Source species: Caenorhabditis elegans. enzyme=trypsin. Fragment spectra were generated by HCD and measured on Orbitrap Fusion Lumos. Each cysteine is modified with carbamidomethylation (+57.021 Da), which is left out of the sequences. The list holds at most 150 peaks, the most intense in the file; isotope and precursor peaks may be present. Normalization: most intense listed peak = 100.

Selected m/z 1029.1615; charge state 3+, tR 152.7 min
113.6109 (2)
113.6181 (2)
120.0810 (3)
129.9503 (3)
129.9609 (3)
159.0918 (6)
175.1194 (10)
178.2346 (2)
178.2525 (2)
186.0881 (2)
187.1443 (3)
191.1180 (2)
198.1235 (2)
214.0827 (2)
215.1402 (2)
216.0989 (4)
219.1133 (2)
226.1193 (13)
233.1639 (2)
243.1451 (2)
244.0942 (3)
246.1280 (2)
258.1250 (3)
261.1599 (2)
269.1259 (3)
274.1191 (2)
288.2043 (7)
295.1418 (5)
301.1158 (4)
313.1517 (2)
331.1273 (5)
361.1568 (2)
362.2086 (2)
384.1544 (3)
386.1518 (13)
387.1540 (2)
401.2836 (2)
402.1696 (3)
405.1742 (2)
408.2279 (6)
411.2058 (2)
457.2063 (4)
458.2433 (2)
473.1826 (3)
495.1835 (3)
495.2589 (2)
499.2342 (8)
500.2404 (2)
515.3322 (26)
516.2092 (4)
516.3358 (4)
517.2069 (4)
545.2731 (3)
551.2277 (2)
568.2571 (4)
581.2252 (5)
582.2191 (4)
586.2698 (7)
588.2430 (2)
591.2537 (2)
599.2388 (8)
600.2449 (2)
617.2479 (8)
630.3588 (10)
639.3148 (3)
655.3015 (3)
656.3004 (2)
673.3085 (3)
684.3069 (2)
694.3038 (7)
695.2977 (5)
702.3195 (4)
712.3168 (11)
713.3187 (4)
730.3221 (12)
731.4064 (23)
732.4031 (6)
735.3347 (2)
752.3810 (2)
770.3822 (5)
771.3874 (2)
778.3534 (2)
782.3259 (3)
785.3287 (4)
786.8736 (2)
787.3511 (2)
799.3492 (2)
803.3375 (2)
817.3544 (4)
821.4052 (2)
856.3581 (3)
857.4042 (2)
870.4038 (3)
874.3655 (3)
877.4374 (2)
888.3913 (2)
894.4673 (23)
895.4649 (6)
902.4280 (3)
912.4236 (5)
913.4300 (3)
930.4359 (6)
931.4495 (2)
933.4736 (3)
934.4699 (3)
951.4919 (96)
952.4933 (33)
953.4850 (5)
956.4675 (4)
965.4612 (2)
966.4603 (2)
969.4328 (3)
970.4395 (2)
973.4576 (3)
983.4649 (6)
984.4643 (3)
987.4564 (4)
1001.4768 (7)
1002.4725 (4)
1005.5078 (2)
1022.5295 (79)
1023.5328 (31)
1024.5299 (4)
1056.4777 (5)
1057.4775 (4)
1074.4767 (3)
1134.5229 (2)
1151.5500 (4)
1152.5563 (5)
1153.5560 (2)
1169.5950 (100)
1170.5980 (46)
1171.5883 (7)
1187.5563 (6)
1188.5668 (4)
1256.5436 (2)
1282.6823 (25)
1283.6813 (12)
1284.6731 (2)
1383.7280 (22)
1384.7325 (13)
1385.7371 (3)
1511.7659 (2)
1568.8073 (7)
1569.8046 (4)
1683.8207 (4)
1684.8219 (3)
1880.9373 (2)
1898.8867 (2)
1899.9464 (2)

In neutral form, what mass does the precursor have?
3084.463 Da. Working: subtract the proton mass 1.00728 from the m/z, then multiply by 3.

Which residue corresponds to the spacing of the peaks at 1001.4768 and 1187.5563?
The spacing comes out at 186.0795. That corresponds to tryptophan (W), residue mass 186.0793.

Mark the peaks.
1169.5950 y10+, 951.4919 y8+, 1022.5295 y9+, 1170.5980 y10+ isotope, 952.4933 y8+ isotope, 1023.5328 y9+ isotope, 515.3322 y4+, 1282.6823 y11+, 731.4064 y6+, 894.4673 y7+, 1383.7280 y12+, 386.1518 internal PQC, 226.1193 internal PQ, 1384.7325 y12+ isotope, 1283.6813 y11+ isotope, 730.3221 b7+, 712.3168 b7-H2O+, 630.3588 y5+, 175.1194 y1+, 499.2342 internal PQCI, 1001.4768 b10+, 288.2043 y2+, 1568.8073 y14+, 586.2698 internal PQCIS, 1187.5563 b11+, 159.0918 imm W, 895.4649 y7+ isotope, 930.4359 b9+, 732.4031 y6+ isotope, 983.4649 b10-H2O+, 912.4236 b9-H2O+, 295.1418 internal SPQ-H2O, 331.1273 internal SQD, 713.3187 b7-H2O+ isotope, 516.3358 y4+ isotope, 1683.8207 y15+, 1002.4725 b10+ isotope, 517.2069 internal WSQD, 457.2063 b5+, 1569.8046 y14+ isotope, 1188.5668 b11+ isotope, 817.3544 b8+, 1024.5299 y9+ 2nd isotope, 301.1158 internal QDG, 216.0989 internal SQ, 984.4643 b10-H2O+ isotope, 933.4736 y8-H2O+, 120.0810 imm F, 187.1443 internal TL-CO, 1684.8219 y15+ isotope, 934.4699 y8-H2O+ isotope, 258.1250 internal AW, 1385.7371 y12+ 2nd isotope, 473.1826 internal SPQC, 913.4300 b9-H2O+ isotope, 244.0942 internal QD, 191.1180 internal FA-CO, 401.2836 y3+, 458.2433 internal SLAW, 1898.8867 b18-H2O+, 215.1402 internal TL, 219.1133 internal FA, 313.1517 internal SPQ, 233.1639 internal LF-CO, 500.2404 internal PQCI isotope, 877.4374 y7-NH3+, 186.0881 internal GQ, 387.1540 internal PQC isotope, 799.3492 b8-H2O+, 214.0827 b3-H2O+, 274.1191 internal WS, 1005.5078 y9-NH3+, 362.2086 internal TLF, 1880.9373 y17-H2O+, 198.1235 internal PQ-CO, 261.1599 internal LF, 361.1568 internal CIS

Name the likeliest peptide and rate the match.
1. GSSPQCISLAWSQDGQTLFAGYTDNIIR (0.99)

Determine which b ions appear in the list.
b5, b7, b8, b9, b10 and b11.

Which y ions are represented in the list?
y1, y2, y3, y4, y5, y6, y7, y8, y9, y10, y11, y12, y14 and y15.

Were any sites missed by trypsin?
There are none.

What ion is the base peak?
The ion y10+ accounts for m/z 1169.5950: the last 10 residues (FAGYTDNIIR), charge 1+.